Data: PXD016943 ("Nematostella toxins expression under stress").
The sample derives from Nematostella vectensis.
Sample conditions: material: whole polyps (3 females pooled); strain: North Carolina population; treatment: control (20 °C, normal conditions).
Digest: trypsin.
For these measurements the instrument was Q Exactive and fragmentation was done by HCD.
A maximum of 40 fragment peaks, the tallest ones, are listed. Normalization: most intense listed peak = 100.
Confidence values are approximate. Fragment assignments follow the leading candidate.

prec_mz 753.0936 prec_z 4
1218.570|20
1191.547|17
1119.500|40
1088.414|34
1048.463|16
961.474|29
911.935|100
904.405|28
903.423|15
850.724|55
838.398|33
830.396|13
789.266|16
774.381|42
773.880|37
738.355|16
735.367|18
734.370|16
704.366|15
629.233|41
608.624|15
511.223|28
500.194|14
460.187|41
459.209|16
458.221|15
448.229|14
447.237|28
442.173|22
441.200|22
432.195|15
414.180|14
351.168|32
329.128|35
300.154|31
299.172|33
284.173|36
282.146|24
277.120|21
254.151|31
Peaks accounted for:
ion	m/z
y2	284.173
y3	447.237
y6	774.381
y8	1048.463
y9	1119.500
y10	1218.570
y12²⁺	738.355
y13²⁺	773.880
y14²⁺	838.398
y15²⁺	911.935
y16²⁺	961.474
y20²⁺	1191.547
y22³⁺	850.724
b3	300.154
b4	460.187
b10	1088.414
y15-NH3²⁺	903.423
b3-H2O	282.146
b4-H2O	442.173
a4	432.195
internal FE	277.120
internal C(cam)PA	329.128
internal PAC(cam)GN	500.194
internal PAC(cam)GNE	629.233
Plausible peptides:
- EGIC(cam)PAC(cam)GNEVFEAEKVAC(cam)NNNVYHK: very strong, 99%
PTMs: carbamidomethylation on C4, carbamidomethylation on C7 and carbamidomethylation on C19
Elemental formula: C126H193N37O43S3
Bonds covered: 14 of 25
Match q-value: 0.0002
Observed mass: 3008.345 Da